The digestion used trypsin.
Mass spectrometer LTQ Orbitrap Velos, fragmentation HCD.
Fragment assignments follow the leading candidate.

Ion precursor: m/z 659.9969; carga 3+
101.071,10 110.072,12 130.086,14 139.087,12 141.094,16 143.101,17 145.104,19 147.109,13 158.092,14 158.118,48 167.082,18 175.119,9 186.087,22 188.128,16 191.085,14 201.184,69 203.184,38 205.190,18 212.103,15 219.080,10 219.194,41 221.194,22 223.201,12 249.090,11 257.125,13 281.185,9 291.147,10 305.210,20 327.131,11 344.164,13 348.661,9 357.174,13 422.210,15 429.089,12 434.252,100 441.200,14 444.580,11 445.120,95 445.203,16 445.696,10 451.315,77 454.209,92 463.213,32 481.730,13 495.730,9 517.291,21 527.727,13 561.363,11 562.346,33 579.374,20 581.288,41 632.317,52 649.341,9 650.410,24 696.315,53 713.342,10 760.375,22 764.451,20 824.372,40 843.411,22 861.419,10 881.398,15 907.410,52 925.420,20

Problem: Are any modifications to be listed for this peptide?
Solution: Yes, as follows: an iTRAQ 8-plex tag on the N-terminus, oxidation on M2, oxidation on M6 and an iTRAQ 8-plex tag on K12.

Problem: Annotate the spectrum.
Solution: 451.315 [y1], 579.374 [y2], 650.410 [y3], 764.451 [y4], 434.252 [b1], 581.288 [b2], 696.315 [b3], 824.372 [b4], 925.420 [b5], 561.363 [y2-H2O], 562.346 [y2-NH3], 517.291 [b2-CH4SO], 632.317 [b3-CH4SO], 760.375 [b4-CH4SO], 861.419 [b5-CH4SO], 907.410 [b5-H2O], 257.125 [internal AAN], 101.071 [immonium Q], 305.210 [tag ion]

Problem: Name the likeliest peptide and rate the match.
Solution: [+304.2054]-EM[+15.9949]DQTM[+15.9949]AANAQK[+304.2054]
How sure: confident
Alternatives: none